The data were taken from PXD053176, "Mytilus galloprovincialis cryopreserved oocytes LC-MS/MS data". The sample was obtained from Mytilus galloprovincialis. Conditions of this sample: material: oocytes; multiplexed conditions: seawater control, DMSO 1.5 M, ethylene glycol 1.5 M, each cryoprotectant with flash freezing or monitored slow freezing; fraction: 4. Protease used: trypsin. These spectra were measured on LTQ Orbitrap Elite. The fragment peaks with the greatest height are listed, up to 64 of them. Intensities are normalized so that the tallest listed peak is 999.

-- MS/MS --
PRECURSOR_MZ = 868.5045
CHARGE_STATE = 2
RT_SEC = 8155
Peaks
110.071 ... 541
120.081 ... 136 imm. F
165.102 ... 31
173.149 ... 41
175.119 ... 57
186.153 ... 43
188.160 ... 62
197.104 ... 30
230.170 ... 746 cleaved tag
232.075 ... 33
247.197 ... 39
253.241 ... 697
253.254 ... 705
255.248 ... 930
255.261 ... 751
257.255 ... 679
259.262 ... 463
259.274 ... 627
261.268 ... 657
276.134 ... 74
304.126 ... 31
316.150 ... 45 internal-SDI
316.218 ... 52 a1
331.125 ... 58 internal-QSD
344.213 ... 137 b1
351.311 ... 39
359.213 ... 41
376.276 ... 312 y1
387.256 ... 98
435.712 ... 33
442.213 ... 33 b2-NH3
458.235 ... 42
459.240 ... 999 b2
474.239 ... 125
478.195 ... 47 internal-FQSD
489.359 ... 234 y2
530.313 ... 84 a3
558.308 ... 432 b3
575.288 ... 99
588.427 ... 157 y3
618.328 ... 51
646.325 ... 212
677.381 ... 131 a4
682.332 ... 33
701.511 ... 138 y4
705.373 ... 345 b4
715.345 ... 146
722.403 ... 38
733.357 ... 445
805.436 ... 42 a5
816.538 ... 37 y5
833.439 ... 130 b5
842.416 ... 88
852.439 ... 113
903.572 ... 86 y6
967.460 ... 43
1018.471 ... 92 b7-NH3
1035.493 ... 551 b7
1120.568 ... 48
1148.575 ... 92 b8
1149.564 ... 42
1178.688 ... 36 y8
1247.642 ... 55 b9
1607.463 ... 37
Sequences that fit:
- (tmt)-NDVFQSDIVLK(tmt) | 0.99
Formula: C73[13C]8H132N16[15N]2O23; Calculated mass: 1734.9922 Da; Explained intensity: 39%; Cleavages seen: 10 of 10; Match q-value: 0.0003; Protein match: NAD(P) transhydrogenase, mitochondrial (MGAL_10B079845, A0A8B6HSX3); Protein's organism: Mytilus galloprovincialis; Neutral mass: 1734.994 Da; Stretches of unproven order: none
Probably mixed in: (tmt)-EDTASHMETEQFDGIAC(cam)YLR/3 at m/z 868.07, with y1 175.119, b2 474.239, b3 575.288, b4 646.325, y5 682.332, b5 733.357, y7 852.439, y8 967.460